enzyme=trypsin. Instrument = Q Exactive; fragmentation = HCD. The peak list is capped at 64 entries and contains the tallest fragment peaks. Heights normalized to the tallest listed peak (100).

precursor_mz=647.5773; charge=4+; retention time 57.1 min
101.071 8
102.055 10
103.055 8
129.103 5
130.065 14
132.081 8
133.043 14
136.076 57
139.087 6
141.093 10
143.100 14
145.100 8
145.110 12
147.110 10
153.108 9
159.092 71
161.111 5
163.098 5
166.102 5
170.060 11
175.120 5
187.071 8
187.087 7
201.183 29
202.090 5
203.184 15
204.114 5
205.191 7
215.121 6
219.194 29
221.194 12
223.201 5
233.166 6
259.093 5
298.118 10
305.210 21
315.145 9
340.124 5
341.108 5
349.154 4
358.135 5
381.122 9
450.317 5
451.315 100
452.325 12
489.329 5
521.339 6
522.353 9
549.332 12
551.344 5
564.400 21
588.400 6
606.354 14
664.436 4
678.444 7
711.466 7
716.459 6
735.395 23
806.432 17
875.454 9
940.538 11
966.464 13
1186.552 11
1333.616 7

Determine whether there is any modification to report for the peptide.
Yes, specifically an iTRAQ 8-plex tag on the N-terminus, carbamidomethylation on C6 and an iTRAQ 8-plex tag on K17.

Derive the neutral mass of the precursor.
Using (m/z − 1.00728) × 4, the mass is 2586.280 Da.

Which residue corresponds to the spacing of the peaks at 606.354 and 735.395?
Difference 129.041, in line with glutamate (E) (residue mass 129.043).

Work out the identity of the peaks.
y1 +K(+304.21)	451.315
y2 +I	564.400
y3 +F	711.466
y6 +GGD	940.538
b2 +(+304.21)-PF	549.332
b3 +G	606.354
b4 +E	735.395
b5 +A	806.432
b6 +C(+57.02)	966.464
b8 +YG	1186.552
b9 +F	1333.616
a2	521.339
int GE	187.071
int WQ	315.145
int QGGD	358.135
int C(+57.02)YG	381.122
immonium Q	101.071
immonium E	102.055
immonium C(cam)	133.043
immonium Y	136.076
immonium W	159.092
cleaved tag	305.210

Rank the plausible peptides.
(+304.21)-PFGEAC(+57.02)YGFWQGGDFIK(+304.21)
Reliability: 99%

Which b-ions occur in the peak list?
b2, b3, b4, b5, b6, b8 and b9.

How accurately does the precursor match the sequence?
The mass error is -1.0 ppm, as the calculated m/z is 647.5779.

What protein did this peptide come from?
ribulose-bisphosphate carboxylase (rbcL, U3NHZ5), residues 219 to 235.

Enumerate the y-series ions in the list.
y1, y2, y3 and y6.